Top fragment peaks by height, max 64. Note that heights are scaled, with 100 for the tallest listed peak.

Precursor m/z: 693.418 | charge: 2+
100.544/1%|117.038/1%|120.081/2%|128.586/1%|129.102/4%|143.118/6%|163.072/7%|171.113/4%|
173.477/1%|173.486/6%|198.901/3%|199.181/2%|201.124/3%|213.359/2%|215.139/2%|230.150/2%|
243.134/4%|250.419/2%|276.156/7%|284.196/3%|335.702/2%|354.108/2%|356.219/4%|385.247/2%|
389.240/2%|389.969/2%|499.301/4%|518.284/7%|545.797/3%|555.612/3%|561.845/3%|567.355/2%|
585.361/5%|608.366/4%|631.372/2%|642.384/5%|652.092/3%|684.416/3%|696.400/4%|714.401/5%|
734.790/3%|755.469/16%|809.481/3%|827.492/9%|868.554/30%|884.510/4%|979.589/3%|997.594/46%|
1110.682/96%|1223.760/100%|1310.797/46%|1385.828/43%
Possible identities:
#1 AVITKELIEIISG [confident, 99%]
Modified residues: none; Organism: Homo sapiens; Order taken from the database: A1-V2, K5-E6
Assigned peaks:
100.544/1% ?|117.038/1% ?|120.081/2% ?|128.586/1% ?|129.102/4% ?|143.118/6% a2|163.072/7% y2|171.113/4% b2|
173.477/1% ?|173.486/6% ?|198.901/3% ?|199.181/2% ?|201.124/3% int(IS)|213.359/2% ?|215.139/2% int(IT)|230.150/2% int(TK)|
243.134/4% int(EL)|250.419/2% ?|276.156/7% y3|284.196/3% b3|335.702/2% ?|354.108/2% ?|356.219/4% int(ELI)|385.247/2% b4|
389.240/2% y4|389.969/2% ?|499.301/4% b9++|518.284/7% y5|545.797/3% ?|555.612/3% ?|561.845/3% ?|567.355/2% ?|
585.361/5% ?|608.366/4% y11++|631.372/2% y6|642.384/5% b6|652.092/3% ?|684.416/3% prec-H2O++|696.400/4% ?|714.401/5% ?|
734.790/3% ?|755.469/16% b7|809.481/3% ?|827.492/9% ?|868.554/30% b8|884.510/4% ?|979.589/3% b9-H2O|997.594/46% b9|
1110.682/96% b10|1223.760/100% b11|1310.797/46% b12|1385.828/43% prec

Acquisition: Organism of origin: Homo sapiens. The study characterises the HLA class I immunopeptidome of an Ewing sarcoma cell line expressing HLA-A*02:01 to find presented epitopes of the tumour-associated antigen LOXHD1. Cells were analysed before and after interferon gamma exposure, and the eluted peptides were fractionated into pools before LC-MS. Recorded for this sample: run type: fraction series; strain: SK-N-MC expressing HLA-A*02:01; material: cells; health: Ewing sarcoma; treatment: untreated; extract: HLA class I peptides (bb7.2 immunoprecipitation); fraction: 8. There was no protease digestion in this experiment. MS instrument: Orbitrap Fusion.